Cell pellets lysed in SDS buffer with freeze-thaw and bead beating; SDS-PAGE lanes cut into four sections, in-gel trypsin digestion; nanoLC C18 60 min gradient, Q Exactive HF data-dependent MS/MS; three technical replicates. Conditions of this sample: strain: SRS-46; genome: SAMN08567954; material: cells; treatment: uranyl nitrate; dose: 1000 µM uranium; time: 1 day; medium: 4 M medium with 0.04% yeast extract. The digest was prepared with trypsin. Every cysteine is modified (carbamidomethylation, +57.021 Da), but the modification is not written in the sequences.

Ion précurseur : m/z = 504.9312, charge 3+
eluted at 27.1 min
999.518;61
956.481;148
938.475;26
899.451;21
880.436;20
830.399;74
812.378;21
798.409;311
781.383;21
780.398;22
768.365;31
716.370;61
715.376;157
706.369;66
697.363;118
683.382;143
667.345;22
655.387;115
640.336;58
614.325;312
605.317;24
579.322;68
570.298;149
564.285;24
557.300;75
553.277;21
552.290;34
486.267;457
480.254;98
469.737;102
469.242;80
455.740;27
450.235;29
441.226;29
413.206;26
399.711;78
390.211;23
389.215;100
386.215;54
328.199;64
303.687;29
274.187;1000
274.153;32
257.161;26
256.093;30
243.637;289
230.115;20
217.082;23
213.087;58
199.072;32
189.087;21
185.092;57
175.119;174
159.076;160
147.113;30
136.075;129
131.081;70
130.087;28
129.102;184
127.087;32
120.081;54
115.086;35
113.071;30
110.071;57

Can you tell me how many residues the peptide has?
The peptide has 15 residues.

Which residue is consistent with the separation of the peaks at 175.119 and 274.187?
A difference of 99.068 is observed; it matches valine (V), residue mass 99.068.

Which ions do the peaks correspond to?
a2 131.081, b2 159.076, y1 175.119, internal-PS 185.092, internal-DT-CO 189.087, internal-DT-H2O 199.072, internal-PD 213.087, internal-DT 217.082, b3 230.115, y4++ 243.637, y2-NH3 257.161, y2 274.187, b4 386.215, y3 389.215, b8++ 399.711, b9-H2O++ 441.226, b9++ 450.235, y4-NH3 469.242, b10-H2O++ 469.737, y4 486.267, b6-H2O 552.290, b6-NH3 553.277, y5 557.300, y11++ 564.285, b6 570.298, y6 614.325, a7 655.387, b7 683.382, y7-H2O 697.363, y14++ 706.369, y7 715.376, b8-H2O 780.398, b8-NH3 781.383, b8 798.409, y8 830.399, b9 899.451, b10-H2O 938.475, b10 956.481

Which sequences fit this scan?
TGARPSIDTGAPDVR (0.99)

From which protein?
THUMP domain protein (DM43_2522, A0AA88Z566, Burkholderia cepacia), residues 137 to 151; it is shared, with other genes numbering 15.

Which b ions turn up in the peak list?
b2, b3, b4, b6, b7, b8, b9 and b10.

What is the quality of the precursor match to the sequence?
Calculated m/z: 504.9303; error: +1.7 ppm.

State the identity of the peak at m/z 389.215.
Identity of m/z 389.215: y3 - the last 3 residues (DVR), charge 1+.